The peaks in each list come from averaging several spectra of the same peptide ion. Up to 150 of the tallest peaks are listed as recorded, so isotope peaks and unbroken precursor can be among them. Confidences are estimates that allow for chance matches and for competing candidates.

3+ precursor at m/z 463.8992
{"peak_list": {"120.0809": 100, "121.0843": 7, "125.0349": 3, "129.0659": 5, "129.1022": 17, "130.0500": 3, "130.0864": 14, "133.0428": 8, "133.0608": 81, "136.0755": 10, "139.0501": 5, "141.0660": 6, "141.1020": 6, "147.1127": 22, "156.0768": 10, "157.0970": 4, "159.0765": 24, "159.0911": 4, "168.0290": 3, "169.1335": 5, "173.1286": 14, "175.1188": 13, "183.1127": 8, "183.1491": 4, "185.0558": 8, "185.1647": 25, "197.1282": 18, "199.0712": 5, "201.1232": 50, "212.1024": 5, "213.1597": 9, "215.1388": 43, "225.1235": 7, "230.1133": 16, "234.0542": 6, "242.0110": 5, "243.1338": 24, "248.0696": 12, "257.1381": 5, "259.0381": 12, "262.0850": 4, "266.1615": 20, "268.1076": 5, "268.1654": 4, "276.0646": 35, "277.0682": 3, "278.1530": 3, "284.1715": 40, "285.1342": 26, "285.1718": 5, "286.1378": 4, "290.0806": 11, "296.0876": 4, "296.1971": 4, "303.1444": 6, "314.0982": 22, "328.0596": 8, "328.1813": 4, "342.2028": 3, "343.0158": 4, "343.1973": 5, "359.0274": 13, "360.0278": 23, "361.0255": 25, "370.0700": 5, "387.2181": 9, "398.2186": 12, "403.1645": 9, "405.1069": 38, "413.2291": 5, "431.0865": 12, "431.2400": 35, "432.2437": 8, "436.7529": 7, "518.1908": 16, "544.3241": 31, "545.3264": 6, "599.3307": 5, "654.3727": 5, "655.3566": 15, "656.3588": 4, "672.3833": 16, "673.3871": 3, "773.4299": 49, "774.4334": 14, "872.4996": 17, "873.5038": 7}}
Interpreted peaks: 147.1127 y1 +K, 284.1715 y2 +H, 431.2400 y3 +F, 544.3241 y4 +I, 672.3833 y5 +Q, 773.4299 y6 +T, 387.2181 y6^2+, 872.4996 y7 +V, 436.7529 y7^2+, 276.0646 b2 +DC[Carbamidomethyl], 405.1069 b3 +E, 518.1908 b4 +L, 129.1022 y1-H2O, 130.0864 y1-NH3, 266.1615 y2-H2O, 413.2291 y3-H2O, 655.3566 y5-NH3, 328.1813 y5-NH3^2+, 248.0696 a2, 342.2028 int. ELV, 343.1973 int. TQI, 398.2186 int. IFH, 403.1645 int. C[Carbamidomethyl]EL, 120.0809 immonium F, 133.0428 immonium C(cam), 121.0843 immonium F 13C, 277.0682 b2 13C, 285.1718 y2 13C, 432.2437 y3 13C, 545.3264 y4 13C, 656.3588 y5-NH3 13C, 673.3871 y5 13C, 774.4334 y6 13C, 873.5038 y7 13C
Rank 1: DC[Carbamidomethyl]ELVTQIFHK
Reliability: 99%
Elemental formula: C61H96N16O19S; Theoretical neutral mass: 1388.6758 Da; Protein: DNA polymerase II (polB, P21189); Position in protein: 335-345; Species: Escherichia coli; Residues the ladder does not order: D1-C2

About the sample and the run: Species: Escherichia coli. Ion dissociation was performed by HCD.